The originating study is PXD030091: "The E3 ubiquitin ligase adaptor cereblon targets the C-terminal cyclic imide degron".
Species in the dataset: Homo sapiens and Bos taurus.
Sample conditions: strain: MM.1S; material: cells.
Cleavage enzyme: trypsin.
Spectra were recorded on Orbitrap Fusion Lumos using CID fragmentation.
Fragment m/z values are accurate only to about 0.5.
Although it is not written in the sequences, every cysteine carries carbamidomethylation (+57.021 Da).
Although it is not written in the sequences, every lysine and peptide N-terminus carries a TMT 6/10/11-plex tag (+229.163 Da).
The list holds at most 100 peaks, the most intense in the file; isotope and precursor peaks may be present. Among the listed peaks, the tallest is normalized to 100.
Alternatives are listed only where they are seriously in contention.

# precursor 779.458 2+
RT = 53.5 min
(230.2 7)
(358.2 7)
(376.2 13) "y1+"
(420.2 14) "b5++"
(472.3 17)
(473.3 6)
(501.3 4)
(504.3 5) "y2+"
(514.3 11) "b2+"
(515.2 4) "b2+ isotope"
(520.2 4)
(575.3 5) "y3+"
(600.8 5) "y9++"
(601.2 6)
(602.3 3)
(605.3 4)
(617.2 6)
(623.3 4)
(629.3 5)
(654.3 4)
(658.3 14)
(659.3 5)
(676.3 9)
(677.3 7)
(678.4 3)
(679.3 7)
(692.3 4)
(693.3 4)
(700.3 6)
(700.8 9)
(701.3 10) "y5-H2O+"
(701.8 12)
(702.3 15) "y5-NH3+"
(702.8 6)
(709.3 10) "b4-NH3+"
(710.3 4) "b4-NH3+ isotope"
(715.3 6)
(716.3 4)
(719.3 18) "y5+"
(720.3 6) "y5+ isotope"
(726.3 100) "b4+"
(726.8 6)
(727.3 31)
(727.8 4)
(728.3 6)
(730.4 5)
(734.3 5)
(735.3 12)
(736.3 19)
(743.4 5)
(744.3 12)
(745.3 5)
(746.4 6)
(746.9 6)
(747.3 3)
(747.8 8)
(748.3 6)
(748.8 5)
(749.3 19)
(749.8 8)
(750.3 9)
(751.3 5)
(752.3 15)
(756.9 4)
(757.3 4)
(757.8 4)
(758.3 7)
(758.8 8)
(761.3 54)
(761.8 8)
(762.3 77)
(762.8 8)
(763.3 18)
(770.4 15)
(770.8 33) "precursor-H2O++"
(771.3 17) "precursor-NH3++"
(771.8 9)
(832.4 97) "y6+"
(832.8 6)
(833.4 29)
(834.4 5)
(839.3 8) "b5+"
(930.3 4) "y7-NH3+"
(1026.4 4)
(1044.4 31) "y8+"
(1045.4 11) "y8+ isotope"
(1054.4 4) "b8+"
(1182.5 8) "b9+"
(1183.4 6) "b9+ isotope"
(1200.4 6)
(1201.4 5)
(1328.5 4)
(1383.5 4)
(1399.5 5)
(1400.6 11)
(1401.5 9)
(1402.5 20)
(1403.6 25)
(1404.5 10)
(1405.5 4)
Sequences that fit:
#1 QRPDLGSAQK (99%)
PTMs: only the fixed ones
Formula: C61[13C]8H118N18[15N]2O20
Share of listed intensity explained: 37%
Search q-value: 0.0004
Protein match: DNA replication licensing factor MCM4 (MCM4, P33991)
Protein positions: 114-123
Species: Homo sapiens
Measured neutral mass: 1556.901 Da
Stretches of unproven order: P3-D4, G6-S7